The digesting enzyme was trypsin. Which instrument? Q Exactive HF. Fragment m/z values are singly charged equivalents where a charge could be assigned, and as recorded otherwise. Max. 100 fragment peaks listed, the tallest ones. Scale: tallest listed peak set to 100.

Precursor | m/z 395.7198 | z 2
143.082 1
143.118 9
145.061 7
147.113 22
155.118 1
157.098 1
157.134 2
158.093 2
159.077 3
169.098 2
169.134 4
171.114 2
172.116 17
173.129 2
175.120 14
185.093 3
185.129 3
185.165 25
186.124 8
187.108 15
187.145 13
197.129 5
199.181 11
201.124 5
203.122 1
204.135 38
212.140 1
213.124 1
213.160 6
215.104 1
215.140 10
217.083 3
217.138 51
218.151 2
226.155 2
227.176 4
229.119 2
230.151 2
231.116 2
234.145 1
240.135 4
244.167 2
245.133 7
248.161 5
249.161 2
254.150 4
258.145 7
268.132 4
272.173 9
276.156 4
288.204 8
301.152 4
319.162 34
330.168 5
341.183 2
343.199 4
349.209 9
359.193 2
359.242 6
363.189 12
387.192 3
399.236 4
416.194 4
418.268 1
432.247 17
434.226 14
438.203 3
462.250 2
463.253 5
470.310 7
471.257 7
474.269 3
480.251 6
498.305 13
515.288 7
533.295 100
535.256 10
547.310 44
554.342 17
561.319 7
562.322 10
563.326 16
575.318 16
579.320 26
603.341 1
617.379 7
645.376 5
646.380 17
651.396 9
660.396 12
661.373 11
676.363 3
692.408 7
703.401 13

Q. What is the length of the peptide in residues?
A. Its length is 8 residues.

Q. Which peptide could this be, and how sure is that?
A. SGITLDGK
Match probability: 99%

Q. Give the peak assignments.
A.
y5: 533.30
y2: 204.14
y3: 319.16
y1: 147.11
y4: 432.25
y6: 646.38
y2-NH3: 187.11
y7: 703.40
y2-H2O: 186.12
b3: 258.15
b2: 145.06
y5-H2O: 515.29
TLD internal: 330.17
b3-H2O: 240.14
y3-H2O: 301.15
y7-H2O²⁺: 343.20
b4: 359.19
a3: 230.15
b4-H2O: 341.18

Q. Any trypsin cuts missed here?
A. No site was missed.

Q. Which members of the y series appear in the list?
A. y1, y2, y3, y4, y5, y6 and y7.